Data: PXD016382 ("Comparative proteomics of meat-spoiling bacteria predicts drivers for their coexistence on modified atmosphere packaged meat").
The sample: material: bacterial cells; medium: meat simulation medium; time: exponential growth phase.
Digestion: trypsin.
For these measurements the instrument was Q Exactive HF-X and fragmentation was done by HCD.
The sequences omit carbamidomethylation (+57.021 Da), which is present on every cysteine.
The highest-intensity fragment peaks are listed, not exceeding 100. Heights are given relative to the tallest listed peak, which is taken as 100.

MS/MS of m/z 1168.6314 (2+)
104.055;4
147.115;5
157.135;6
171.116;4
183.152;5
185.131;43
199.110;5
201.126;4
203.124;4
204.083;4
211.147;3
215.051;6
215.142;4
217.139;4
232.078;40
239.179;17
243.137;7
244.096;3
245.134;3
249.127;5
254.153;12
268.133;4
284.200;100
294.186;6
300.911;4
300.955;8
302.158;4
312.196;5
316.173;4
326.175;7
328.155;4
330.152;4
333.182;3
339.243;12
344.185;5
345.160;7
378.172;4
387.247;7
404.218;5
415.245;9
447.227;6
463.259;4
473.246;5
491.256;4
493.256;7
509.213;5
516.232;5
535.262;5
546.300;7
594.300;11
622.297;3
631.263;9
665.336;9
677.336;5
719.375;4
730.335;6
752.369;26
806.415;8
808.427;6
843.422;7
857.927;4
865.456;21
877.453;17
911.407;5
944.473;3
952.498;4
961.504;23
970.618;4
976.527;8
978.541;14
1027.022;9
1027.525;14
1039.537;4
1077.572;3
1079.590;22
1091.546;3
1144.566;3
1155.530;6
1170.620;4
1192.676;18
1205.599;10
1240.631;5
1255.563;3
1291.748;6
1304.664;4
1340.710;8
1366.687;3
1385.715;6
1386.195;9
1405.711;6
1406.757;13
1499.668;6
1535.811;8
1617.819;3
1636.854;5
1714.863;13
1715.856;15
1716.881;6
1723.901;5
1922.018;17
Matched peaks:
147.115: y1 +K
594.300: y5
665.336: y6 +A
752.369: y7 +S
865.456: y8 +L
978.541: y9 +L
1079.590: y10 +T
1192.676: y11 +L
1291.748: y12 +V
1535.811: y14 +ED
1636.854: y15 +T
1723.901: y16 +S
1922.018: y18 +PT
961.504: y18^2
1027.022: y19^2 +M
185.131: b2 +IA
284.200: b3 +V
415.245: b4 +M
1144.566: b11
952.498: y18-H2O^2
157.135: a2
387.247: a4
171.116: internal-AV
199.110: internal-PT
201.126: internal-LS
215.142: internal-LT
302.158: internal-AVM
330.152: internal-MPT
516.232: internal-PTSTE
631.263: internal-PTSTED
104.055: imm(M)
1027.525: y19^2 iso1
ID: IAVMPTSTEDVLTLLSATNTMK
Estimated confidence: 90%
Explained intensity: 49%
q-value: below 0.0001
From protein: 3-dehydroquinate dehydratase (aroD, A0AAW8RCQ5)
Taxon: Carnobacterium divergens
Order taken from the database: I1-A2, P5-T6, E9-D10, T18-M21
Probably mixed in: IETFMPETFYTVSLMVDGQK, charge 2, m/z 1168.58; its peaks: b2 243.137, b3 344.185, y4 447.227, b4 491.256, b5 622.297, y6 677.336, y8 877.453, y9 976.527, y10 1077.572, y15 1714.863